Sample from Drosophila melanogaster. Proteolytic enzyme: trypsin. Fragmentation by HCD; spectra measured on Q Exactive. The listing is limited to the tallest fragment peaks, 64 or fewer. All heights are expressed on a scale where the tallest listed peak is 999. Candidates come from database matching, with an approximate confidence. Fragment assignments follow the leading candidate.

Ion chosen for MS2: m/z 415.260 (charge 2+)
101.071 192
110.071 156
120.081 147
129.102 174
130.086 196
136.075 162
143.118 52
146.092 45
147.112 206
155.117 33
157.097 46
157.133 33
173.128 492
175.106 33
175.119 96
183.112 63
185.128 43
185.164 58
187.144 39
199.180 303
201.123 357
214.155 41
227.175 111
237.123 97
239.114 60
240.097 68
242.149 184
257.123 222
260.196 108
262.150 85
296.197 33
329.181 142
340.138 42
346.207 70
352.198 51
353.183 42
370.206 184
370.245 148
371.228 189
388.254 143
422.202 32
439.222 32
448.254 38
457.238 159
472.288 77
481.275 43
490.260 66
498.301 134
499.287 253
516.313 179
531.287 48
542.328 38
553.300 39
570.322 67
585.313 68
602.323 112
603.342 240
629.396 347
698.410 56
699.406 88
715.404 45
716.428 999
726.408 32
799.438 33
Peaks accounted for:
y1 +K	147.112
y2 +L	260.196
y3 +Q	388.254
y4 +Q	516.313
y5 +L	629.396
y6 +S	716.428
b2 +IS	201.123
b5 +LQQ	570.322
y1-18	129.102
y1-17	130.086
y3-18	370.245
y3-17	371.228
y4-18	498.301
y4-17	499.287
y6-17	699.406
b2-18	183.112
b3-18	296.197
b5-17	553.300
a2	173.128
a5	542.328
internal-LQ-28	214.155
internal-LQ	242.149
internal-QQ	257.123
internal-SLQ	329.181
internal-LQQ	370.206
internal-SLQQ	457.238
imm. Q	101.071
Candidates, best first:
- ISLQQLK [0.99]
Mods: none | Chemical formula: C37H68N10O11 | Share of listed intensity explained: 66% | Cleavages seen: 6 of 6 | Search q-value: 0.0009 | Protein's organism: Drosophila melanogaster | Neutral mass: 828.505 Da